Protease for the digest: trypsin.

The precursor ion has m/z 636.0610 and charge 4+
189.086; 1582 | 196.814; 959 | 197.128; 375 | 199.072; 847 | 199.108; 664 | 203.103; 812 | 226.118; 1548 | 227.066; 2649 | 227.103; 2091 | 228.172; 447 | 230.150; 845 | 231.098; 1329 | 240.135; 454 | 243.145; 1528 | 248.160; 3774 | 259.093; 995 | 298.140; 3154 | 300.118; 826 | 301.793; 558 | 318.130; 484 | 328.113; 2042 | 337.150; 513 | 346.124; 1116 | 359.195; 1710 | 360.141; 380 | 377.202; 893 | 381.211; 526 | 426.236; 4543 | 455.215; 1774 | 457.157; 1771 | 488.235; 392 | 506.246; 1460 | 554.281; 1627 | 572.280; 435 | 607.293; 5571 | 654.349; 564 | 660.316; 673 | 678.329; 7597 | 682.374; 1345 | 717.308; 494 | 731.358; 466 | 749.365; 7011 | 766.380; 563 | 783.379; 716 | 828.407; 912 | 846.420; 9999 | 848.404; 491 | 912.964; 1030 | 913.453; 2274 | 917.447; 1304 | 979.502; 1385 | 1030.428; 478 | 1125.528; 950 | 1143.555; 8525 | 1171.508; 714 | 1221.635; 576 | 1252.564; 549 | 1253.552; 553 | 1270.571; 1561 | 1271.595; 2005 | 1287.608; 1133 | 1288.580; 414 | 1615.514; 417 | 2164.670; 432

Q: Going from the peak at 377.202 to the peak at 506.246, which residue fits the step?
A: The gap is 129.044, which matches glutamate (E), residue mass 129.043.

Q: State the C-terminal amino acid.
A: Lysine [K].

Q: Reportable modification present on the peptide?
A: Yes, the peptide bears acetylation on the N-terminus.

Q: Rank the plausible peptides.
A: [Acetyl]-SDTENKPVEEVKPEAPAATEETK (prob. 99%)

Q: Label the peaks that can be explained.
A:
846.420: y8+
1143.555: y11+
678.329: y6+
749.365: y7+
607.293: y5+
426.236: KPEA internal
248.160: y2+
298.140: PEA internal
227.066: b2-H2O+
227.103: PE internal
328.113: b3-H2O+
455.215: PVEE internal
457.157: b4-H2O+
359.195: y3-H2O+
554.281: PVEEV internal
1270.571: b11+
243.145: NK internal
506.246: y4+
682.374: PVEEVK internal
231.098: TE internal
917.447: y9+
346.124: b3+
912.964: y17++
259.093: EE internal
1125.528: y11-H2O+
828.407: y8-H2O+
377.202: y3+
230.150: y2-H2O+
203.103: TE-CO internal
1171.508: b10+
660.316: y6-H2O+
199.108: PE-CO internal
766.380: y21+++
1253.552: b11-NH3+
1252.564: b11-H2O+
717.308: b6+
848.404: b15++
318.130: a3+
731.358: y7-H2O+
240.135: APA internal
228.172: VK internal
572.280: y11++
488.235: y4-H2O+
360.141: TEE internal
197.128: PV internal

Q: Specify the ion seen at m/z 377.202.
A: Peak at m/z 377.202, assigned y3+: the last 3 residues (ETK), charge 1+.